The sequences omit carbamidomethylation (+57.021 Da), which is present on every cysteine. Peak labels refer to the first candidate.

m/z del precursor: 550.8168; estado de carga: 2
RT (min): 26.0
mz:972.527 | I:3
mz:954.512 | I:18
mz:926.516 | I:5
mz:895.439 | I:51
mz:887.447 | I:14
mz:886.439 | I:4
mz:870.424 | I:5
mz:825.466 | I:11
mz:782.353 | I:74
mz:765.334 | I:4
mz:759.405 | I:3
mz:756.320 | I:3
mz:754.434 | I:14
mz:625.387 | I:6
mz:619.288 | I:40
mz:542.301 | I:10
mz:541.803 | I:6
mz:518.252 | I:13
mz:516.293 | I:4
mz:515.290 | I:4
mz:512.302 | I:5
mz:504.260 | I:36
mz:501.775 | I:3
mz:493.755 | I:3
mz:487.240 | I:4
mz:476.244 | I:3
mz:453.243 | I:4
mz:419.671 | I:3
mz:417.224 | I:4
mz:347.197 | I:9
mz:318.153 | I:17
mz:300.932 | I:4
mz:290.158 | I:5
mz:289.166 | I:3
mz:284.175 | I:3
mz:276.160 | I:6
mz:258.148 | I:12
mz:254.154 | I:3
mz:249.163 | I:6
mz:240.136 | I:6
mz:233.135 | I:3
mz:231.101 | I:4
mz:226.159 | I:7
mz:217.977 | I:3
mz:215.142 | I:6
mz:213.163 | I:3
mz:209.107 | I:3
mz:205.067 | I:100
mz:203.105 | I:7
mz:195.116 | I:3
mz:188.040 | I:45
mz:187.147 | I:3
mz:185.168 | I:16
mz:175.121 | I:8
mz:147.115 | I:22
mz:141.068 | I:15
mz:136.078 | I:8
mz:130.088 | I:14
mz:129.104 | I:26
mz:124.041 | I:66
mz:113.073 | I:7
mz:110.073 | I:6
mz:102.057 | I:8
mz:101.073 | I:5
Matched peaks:
| m/z | ion |
|---|---|
| 101.073 | immonium Q |
| 102.057 | immonium E |
| 129.104 | y1-H2O |
| 130.088 | y1-NH3 |
| 147.115 | y1 |
| 258.148 | y2-H2O |
| 276.160 | y2 |
| 347.197 | y3 |
| 476.244 | y4 |
| 512.302 | b4 |
| 541.803 | parent-H2O++ |
| 542.301 | parent-NH3++ |
| 625.387 | b5 |
| 754.434 | b6 |
| 825.466 | b7 |
| 926.516 | y8-H2O |
| 954.512 | b8 |
Ranking:
1. RLNQIEAEK (high, 99%)
Calculated monoisotopic mass: 1099.5986 Da
Bond coverage: 5 of 8
Protein: Single-stranded-DNA-specific exonuclease RecJ (recJ, A0AAW8R8G5)
Location: 747-755
Species: Carnobacterium divergens
Order not fixed by the main ion series: R1-Q4
Probably mixed in: GM[Oxidation]IYDSQNR (2+), giving y1 175.121, b2 205.067, y2 289.166, b3 318.153, y3 417.224, y4 504.260, y5 619.288, y6 782.353, y7 895.439

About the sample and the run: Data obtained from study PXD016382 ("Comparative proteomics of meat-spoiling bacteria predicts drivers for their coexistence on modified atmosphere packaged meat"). Experimental condition: material: bacterial cells; medium: meat simulation medium; time: exponential growth phase. Digest: trypsin. Instrument: Q Exactive HF-X (fragmentation by HCD).